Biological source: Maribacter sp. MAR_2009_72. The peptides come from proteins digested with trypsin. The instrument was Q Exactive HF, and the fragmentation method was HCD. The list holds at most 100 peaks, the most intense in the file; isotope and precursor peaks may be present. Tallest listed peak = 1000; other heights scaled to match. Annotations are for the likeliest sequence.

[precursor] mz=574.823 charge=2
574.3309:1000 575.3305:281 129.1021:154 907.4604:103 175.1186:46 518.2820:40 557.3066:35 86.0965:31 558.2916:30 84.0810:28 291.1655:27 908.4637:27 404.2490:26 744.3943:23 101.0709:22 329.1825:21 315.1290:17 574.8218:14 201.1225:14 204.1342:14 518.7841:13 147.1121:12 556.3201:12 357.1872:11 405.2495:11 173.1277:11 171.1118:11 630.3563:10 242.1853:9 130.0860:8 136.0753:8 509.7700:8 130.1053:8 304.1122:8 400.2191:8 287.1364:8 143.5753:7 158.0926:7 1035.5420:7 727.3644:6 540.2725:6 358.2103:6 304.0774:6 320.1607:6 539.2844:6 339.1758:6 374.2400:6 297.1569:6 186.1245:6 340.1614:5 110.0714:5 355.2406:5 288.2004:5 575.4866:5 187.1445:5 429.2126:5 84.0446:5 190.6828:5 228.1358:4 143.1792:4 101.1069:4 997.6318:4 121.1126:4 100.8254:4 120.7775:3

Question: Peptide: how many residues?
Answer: Length: 9 residues.

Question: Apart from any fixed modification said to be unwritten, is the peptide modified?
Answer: None to report.

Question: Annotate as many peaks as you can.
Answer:
- 907.4604: y7
- 175.1186: y1
- 518.2820: y8 2+
- 86.0965: imm L/I
- 84.0810: imm K-NH3
- 908.4637: y7 iso1
- 744.3943: y6
- 574.8218: p 2+
- 518.7841: y8 2+ iso1
- 630.3563: y5
- 242.1853: b2
- 136.0753: imm Y
- 509.7700: y8-NH3 2+
- 158.0926: y1-NH3
- 1035.5420: y8
- 727.3644: y6-NH3
- 288.2004: y2
- 84.0446: imm E-H2O
- 101.1069: imm K

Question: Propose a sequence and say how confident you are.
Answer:
  IKYNNEVLR, 0.99

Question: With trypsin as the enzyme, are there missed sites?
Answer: After K2; 1 in total.